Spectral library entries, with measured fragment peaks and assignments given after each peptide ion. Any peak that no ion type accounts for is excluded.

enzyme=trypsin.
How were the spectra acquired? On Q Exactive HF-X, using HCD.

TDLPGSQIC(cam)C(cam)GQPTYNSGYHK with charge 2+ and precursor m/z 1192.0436
217.085: 6 <b2>
266.165: 4 <y2-H2O>
284.176: 12 <y2>
330.171: 5 <b3>
370.177: 12 <internal-PGSQ>
483.263: 12 <internal-PGSQI>
504.266: 7 <y4>
591.296: 12 <y5>
681.331: 6 <b7-H2O>
699.340: 9 <b7>
705.341: 15 <y6>
812.426: 13 <b8>
868.404: 7 <y7>
950.421: 4 <y16(2+)>
1018.453: 9 <y18-H2O(2+)>
1018.951: 17 <y18-NH3(2+)>
1027.461: 100 <y18(2+)>
1048.499: 5 <y9-H2O>
1049.482: 4 <y9-NH3>
1066.510: 68 <y9>
1075.496: 5 <y19-NH3(2+)>
1084.005: 28 <y19(2+)>
1183.042: 6 <precursor-H2O(2+)>
1183.530: 11 <precursor-NH3(2+)>
1251.593: 11 <y11>
1317.573: 11 <b12>
1411.624: 8 <y12>
1571.659: 20 <y13>
1684.741: 9 <y14>
Estimated confidence: 0.99